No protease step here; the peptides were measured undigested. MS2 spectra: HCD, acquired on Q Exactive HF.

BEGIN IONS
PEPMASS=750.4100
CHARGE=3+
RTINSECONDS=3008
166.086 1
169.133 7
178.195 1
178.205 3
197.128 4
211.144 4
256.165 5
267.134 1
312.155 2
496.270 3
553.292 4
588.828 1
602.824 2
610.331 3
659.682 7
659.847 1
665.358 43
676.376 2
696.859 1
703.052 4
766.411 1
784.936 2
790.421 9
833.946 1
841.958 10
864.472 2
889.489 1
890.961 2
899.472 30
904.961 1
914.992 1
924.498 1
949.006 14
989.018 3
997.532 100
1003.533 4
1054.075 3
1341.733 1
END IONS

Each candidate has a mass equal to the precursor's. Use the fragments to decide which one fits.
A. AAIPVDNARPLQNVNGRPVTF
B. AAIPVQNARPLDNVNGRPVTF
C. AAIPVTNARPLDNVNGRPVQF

A, peptide AAIPVDNARPLQNVNGRPVTF. Matched b and y ions stand at 14 for A, 11 for B and 6 for C.

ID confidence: high, 99%
Peak labels:
  166.086 y1+
  169.133 int. PV-CO
  197.128 int. PV
  211.144 int. IP
  256.165 b3+
  267.134 y2+
  312.155 int. PVD
  665.358 y18+++
  676.376 y6+
  703.052 y19+++
  784.936 y14++
  790.421 y7+
  841.958 y15++
  889.489 y8+
  890.961 y16-NH3++
  899.472 y16++
  949.006 y17++
  989.018 y18-NH3++
  997.532 y18++
  1003.533 y9+
  1054.075 y19++
  1341.733 y12+